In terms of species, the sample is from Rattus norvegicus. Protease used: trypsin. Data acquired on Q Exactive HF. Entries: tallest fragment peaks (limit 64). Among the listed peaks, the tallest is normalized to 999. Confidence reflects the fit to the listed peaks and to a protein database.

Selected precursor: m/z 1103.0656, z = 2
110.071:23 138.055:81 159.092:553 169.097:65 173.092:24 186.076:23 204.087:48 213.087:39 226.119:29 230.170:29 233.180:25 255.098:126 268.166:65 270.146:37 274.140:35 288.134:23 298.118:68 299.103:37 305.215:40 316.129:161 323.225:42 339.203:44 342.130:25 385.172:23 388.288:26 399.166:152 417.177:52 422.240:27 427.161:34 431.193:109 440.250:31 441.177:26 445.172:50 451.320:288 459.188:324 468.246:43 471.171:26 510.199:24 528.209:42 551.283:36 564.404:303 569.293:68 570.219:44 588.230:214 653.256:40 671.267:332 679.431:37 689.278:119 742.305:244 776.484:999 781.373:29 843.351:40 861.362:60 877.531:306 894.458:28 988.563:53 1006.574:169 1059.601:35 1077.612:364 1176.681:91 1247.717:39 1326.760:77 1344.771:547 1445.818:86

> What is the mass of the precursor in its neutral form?
Taking the proton mass 1.00728 off the m/z and then multiplying by 2 gives 2204.117 Da.

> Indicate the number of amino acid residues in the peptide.
It has 17 residues.

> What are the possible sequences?
1. (ac)-TEWETATPAVAETPDIK(tmtpro) (prob. 99%)

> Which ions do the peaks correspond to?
{"451.320": "y1", "564.404": "y2", "679.431": "y3", "776.484": "y4", "877.531": "y5", "1006.574": "y6", "1077.612": "y7", "1176.681": "y8", "1247.717": "y9", "1344.771": "y10", "1445.818": "y11", "459.188": "b3", "588.230": "b4", "689.278": "b5", "861.362": "b7", "988.563": "y6-H2O", "1059.601": "y7-H2O", "1326.760": "y10-H2O", "255.098": "b2-H2O", "441.177": "b3-H2O", "570.219": "b4-H2O", "671.267": "b5-H2O", "742.305": "b6-H2O", "843.351": "b7-H2O", "431.193": "a3", "169.097": "internal-PA", "173.092": "internal-TA", "213.087": "internal-PD", "268.166": "internal-PAV", "270.146": "internal-ATP", "274.140": "internal-TAT", "288.134": "internal-EW-CO", "298.118": "internal-EW-H2O", "316.129": "internal-EW", "339.203": "internal-PAVA", "399.166": "internal-WET-H2O", "417.177": "internal-WET", "427.161": "internal-EWE-H2O", "445.172": "internal-EWE", "468.246": "internal-PAVAE", "569.293": "internal-PAVAET", "159.092": "imm. W", "305.215": "whole tag"}

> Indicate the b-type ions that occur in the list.
b3, b4, b5 and b7.

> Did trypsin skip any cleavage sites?
No missed sites.